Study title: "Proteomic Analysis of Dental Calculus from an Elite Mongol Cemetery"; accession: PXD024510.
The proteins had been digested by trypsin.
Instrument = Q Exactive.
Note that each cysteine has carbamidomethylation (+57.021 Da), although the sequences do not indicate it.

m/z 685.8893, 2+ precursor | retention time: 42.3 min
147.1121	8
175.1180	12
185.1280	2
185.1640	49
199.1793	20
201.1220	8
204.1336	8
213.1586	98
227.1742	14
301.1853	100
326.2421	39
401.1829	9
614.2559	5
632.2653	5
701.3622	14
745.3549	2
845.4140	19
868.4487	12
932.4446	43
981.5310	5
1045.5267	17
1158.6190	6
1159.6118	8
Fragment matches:
147.11	y1
185.16	a2
199.18	internal-IL-CO
201.12	internal-LS
204.13	y2
213.16	b2
227.17	internal-IL
301.19	y3
326.24	b3
401.18	internal-PM[+15.9949]GV
701.36	y7
845.41	y9
868.45	y10-CH4SO
932.44	y10
981.53	y11-CH4SO
1045.53	y11
1158.62	y12
Proposed peptides:
#1 IVILSGSPM[+15.9949]GVPGK (very high, 99%)
Molecular formula: C61H107N15O18S; Calculated monoisotopic mass: 1369.7639 Da; Precursor error: +0.1 ppm; Bonds covered: 8 of 13; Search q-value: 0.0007; Residues whose order the peaks leave open: I1-V2, G6-S7, P8-V11